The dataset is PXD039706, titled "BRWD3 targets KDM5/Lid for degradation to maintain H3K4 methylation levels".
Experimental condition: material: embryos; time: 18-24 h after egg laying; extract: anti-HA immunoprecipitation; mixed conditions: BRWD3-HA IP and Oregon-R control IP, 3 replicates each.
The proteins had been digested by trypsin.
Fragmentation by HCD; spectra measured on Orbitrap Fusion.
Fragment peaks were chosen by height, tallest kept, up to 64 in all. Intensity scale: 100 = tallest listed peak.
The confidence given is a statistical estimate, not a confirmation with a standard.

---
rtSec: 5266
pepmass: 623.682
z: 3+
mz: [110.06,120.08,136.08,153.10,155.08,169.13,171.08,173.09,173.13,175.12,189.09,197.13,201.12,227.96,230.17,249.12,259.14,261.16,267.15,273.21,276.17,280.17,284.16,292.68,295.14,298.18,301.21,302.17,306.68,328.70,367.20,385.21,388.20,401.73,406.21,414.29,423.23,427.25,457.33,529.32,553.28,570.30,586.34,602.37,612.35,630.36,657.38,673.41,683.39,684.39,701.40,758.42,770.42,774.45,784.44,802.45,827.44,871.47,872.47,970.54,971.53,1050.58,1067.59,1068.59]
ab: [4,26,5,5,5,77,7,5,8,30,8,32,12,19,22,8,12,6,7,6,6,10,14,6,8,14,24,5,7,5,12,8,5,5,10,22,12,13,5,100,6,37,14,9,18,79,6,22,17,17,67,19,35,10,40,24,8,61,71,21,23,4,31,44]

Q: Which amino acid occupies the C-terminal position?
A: Arginine (R).

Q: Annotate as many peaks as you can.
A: 529.32 -> b3 | 630.36 -> b4 | 169.13 -> int. PV-28 | 701.40 -> b5 | 871.47 -> y7 | 784.44 -> b6-18 | 570.30 -> y4 | 770.42 -> y6 | 197.13 -> int. PV | 1067.59 -> y9 | 175.12 -> y1 | 120.08 -> immonium F | 301.21 -> b1 | 802.45 -> b6 | 971.53 -> y8 13C | 414.29 -> b2 | 673.41 -> a5 | 230.17 -> tag ion | 970.54 -> y8 | 612.35 -> b4-18 | 683.39 -> y5 | 284.16 -> int. TSI-18 | 298.18 -> int. TPV | 201.12 -> int. VT | 423.23 -> y3 | 259.14 -> y2-17 | 774.45 -> a6 | 406.21 -> y3-17 | 280.17 -> int. TPV-18 | 602.37 -> a4 | 295.14 -> int. FF | 385.21 -> int. PVTS | 189.09 -> int. TS | 173.13 -> int. VT-28 | 249.12 -> int. FT | 267.15 -> int. FF-28 | 171.08 -> int. TS-18 | 261.16 -> int. IF | 553.28 -> y4-17 | 276.17 -> y2 | 273.21 -> a1 | 173.09 -> int. TA | 302.17 -> int. TSI | 155.08 -> int. TA-18

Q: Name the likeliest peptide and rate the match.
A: [TMT6plex]-ALDTATPVTSIFFTR
P(correct): 99%

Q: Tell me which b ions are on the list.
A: b1, b2, b3, b4, b5 and b6.

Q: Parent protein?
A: non-specific serine/threonine protein kinase (sti, M9PI41), residues 1644 to 1658.

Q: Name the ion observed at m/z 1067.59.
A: It is y9 at m/z 1067.59: the last 9 residues (PVTSIFFTR), charge 1+.